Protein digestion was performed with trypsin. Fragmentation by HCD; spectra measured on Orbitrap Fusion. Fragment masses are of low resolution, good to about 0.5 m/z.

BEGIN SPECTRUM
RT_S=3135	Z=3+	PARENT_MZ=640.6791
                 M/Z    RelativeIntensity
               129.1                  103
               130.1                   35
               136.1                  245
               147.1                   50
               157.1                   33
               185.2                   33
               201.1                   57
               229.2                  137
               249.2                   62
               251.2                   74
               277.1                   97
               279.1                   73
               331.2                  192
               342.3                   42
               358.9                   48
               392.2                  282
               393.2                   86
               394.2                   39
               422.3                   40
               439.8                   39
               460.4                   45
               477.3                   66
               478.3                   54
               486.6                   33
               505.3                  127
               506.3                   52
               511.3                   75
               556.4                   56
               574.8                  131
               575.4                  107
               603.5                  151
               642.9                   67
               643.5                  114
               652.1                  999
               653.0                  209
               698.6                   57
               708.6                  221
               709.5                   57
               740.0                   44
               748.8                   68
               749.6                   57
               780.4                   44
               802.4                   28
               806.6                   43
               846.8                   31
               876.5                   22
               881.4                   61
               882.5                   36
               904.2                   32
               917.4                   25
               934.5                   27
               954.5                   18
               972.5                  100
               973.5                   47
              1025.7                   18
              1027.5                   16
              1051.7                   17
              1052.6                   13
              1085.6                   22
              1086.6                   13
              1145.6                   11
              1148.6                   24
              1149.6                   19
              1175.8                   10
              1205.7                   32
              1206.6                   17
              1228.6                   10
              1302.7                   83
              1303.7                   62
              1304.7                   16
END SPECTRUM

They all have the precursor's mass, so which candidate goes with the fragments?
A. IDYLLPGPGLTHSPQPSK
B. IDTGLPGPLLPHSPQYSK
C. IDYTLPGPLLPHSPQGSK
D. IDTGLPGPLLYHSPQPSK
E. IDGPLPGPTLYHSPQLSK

The peptide is IDYLLPGPGLTHSPQPSK (A).

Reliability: high, 99%
Matched peaks: y1-H2O (129.1); imm(Y) (136.1); y1 (147.1); a2 (201.1); b2 (229.2); y3 (331.2); b3 (392.2); b3 iso1 (393.2); a4 (477.3); b4 (505.3); b4 iso1 (506.3); b10-H2O^2 (511.3); y5 (556.4); y11^2 (574.8); y12^2 (603.5); y13-H2O^2 (642.9); y6 or y13-NH3^2 (643.5); y13^2 (652.1); y14^2 (708.6); y7 (780.4); y8 (881.4); y8 iso1 (882.5); y17^2 (904.2); y11 (1148.6); y11 iso1 (1149.6); y12 (1205.7); y12 iso1 (1206.6); y13 (1302.7); y13 iso1 (1303.7)